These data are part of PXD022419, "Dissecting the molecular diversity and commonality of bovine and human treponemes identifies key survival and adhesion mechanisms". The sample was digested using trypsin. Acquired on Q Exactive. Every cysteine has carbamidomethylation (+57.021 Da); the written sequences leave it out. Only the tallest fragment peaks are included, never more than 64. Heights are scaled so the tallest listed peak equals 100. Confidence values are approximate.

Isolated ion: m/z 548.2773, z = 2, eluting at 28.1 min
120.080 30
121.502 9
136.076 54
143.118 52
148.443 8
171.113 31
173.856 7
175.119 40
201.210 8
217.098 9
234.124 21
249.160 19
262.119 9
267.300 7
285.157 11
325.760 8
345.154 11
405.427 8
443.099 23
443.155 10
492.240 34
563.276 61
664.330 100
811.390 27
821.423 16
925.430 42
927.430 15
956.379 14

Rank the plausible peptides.
VANFTASTER
Probability correct: 0.99

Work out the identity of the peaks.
{"120.080": "imm F", "143.118": "a2", "171.113": "b2", "175.119": "y1", "234.124": "internal NF-CO", "262.119": "internal NF", "285.157": "b3", "492.240": "y4", "563.276": "y5", "664.330": "y6", "811.390": "y7", "925.430": "y8"}

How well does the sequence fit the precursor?
The calculated m/z is 548.2751, so the error is +4.0 ppm.

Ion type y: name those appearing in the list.
y1, y4, y5, y6, y7 and y8.

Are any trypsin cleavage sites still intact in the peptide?
No, none.

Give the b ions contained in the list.
b2 and b3.